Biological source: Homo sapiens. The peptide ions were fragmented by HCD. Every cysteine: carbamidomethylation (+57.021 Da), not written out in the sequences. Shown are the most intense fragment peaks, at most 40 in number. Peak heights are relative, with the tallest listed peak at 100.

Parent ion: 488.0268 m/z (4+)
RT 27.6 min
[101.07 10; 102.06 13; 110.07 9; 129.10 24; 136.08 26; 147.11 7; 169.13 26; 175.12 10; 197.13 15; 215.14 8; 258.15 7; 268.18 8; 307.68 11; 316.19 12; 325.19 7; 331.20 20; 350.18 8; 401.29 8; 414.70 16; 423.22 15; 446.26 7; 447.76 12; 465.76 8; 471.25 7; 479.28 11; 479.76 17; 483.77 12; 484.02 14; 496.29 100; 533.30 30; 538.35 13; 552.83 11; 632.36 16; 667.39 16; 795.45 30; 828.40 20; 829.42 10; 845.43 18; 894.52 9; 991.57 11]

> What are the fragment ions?
101.07	imm Q
102.06	imm E
110.07	imm H
136.08	imm Y
169.13	internal-PV-CO
175.12	y1
197.13	internal-PV
268.18	b2-NH3
325.19	internal-PVQ
331.20	y8^3
350.18	b6-NH3^2
401.29	y3
414.70	b7-NH3^2
423.22	b7^2
447.76	y7^2
471.25	b12^3
479.28	b4-NH3
479.76	b8^2
483.77	parent-NH3^4
484.02	parent-NH3^4 isotope
538.35	y4
552.83	y9^2
667.39	y5
795.45	y6
828.40	b7-NH3
845.43	b7
894.52	y7
991.57	y8

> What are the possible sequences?
KRPNYGEIPVQEHLLR
Certainty: 99%

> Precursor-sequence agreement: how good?
The calculated m/z equals 488.0233; accordingly, the error equals +7.1 ppm.

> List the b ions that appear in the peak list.
b7, b8 and b12.

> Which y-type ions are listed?
y1, y3, y4, y5, y6, y7, y8 and y9.